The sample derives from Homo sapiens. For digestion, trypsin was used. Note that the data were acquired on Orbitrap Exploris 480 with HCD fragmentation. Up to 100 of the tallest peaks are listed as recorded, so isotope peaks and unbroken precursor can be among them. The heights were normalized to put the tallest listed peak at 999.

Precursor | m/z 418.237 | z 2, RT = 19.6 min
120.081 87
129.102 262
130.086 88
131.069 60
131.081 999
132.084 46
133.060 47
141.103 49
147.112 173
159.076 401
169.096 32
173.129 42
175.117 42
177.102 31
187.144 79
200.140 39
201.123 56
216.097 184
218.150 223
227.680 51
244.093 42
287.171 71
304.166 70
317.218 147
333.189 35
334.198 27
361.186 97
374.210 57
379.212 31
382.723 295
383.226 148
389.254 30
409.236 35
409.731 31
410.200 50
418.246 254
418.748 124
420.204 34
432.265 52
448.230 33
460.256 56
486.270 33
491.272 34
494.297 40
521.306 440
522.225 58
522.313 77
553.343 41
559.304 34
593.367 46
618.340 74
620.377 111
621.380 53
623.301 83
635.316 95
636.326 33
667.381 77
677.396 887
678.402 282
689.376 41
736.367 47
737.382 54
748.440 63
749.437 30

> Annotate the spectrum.
  147.11 y_1
  218.15 y_2
  317.22 y_3
  521.31 y_5
  620.38 y_6
  677.40 y_7
  748.44 y_8
  159.08 b_2
  216.10 b_3
  129.10 y_1-H2O
  130.09 y_1-NH3
  200.14 y_2-H2O
  201.12 y_2-NH3
  131.08 a_2
  409.24 prec-H2O++
  304.17 internal-VGF
  361.19 internal-GVGF
  120.08 imm F
  132.08 a_2 isotope
  522.31 y_5 isotope
  621.38 y_6 isotope
  678.40 y_7 isotope
  749.44 y_8 isotope

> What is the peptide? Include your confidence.
SAGVGFVAK
Conf.: near certain, 99%
Runners-up: -

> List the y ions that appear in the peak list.
y1, y2, y3, y5, y6, y7 and y8.